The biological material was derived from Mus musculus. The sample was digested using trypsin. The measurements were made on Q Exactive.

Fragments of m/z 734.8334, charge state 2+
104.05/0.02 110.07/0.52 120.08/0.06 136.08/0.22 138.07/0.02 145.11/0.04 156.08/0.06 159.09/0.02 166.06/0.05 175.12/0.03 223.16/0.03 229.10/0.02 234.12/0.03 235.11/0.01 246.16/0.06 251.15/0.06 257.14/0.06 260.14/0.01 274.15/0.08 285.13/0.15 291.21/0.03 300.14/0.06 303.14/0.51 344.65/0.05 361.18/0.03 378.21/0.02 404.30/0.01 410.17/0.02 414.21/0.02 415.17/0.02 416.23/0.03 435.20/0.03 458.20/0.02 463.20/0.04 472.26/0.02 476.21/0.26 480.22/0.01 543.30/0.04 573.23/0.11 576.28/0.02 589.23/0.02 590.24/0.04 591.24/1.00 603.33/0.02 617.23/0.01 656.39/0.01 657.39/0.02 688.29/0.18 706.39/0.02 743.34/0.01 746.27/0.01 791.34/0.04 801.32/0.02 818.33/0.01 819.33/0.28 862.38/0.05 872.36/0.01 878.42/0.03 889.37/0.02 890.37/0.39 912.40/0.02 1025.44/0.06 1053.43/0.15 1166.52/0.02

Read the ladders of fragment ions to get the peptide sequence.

The neutral mass is 1467.652 Da for the 2+ precursor at m/z 734.8334.

Reading the y ions from the C-terminus, with water plus a proton (19.018) as the start:
y2 303.14: +284.12 = perhaps F + H (order unknown)
y3 416.23: +113.09 = L/I
y(n) 878.42: +462.19 = residues not identified by this step
From the last y ion to the intact peptide (MH+): 590.24 = residues not identified by this step

The b ions, taken from the N-terminus, build up from a proton (1.007):
b1 274.15: +273.14 = E with the terminal +144.10
b2 361.18: +87.03 = S
b3 476.21: +115.03 = D
b4 591.24: +115.03 = D
b5 688.29: +97.05 = P
b6 819.33: +131.04 = M
b7 890.37: +71.04 = A
b8 1053.43: +163.06 = Y
b9 1166.52: +113.09 = L/I
End of the b ladder to MH+ - H2O: 284.13 = perhaps F + H (order unknown)

These singly charged ions give only part of the sequence: [iTRAQ4plex]-ESDDPMAYL<284.12>. Any L could be I.

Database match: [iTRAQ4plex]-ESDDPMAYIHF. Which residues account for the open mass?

HF weighs 284.127, for the gap of 284.12.
Whole peptide: calculated 1467.646 Da, measured 1467.652.

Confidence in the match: 99%
Ion assignments: Imm-M (104.05), Imm-H (110.07), Imm-F (120.08), Imm-Y (136.08), cleaved tag (145.11), internal IH-CO (223.16), internal PM (229.10), internal AY (235.11), a1+ (246.16), internal IH (251.15), b1+ (274.15), y2-H2O+ (285.13), internal PMA (300.14), y2+ (303.14), b2+ (361.18), internal YIH (414.21), internal DPMA (415.17), y3+ (416.23), b3-H2O+ (458.20), internal PMAY (463.20), b3+ (476.21), b4-H2O+ (573.23), internal PMAYI (576.28), b4+ (591.24), b5+ (688.29), a6+ (791.34), b6-H2O+ (801.32), b6+ (819.33), a7+ (862.38), b7-H2O+ (872.36), y7+ (878.42), b7+ (890.37), a8+ (1025.44), b8+ (1053.43), b9+ (1166.52)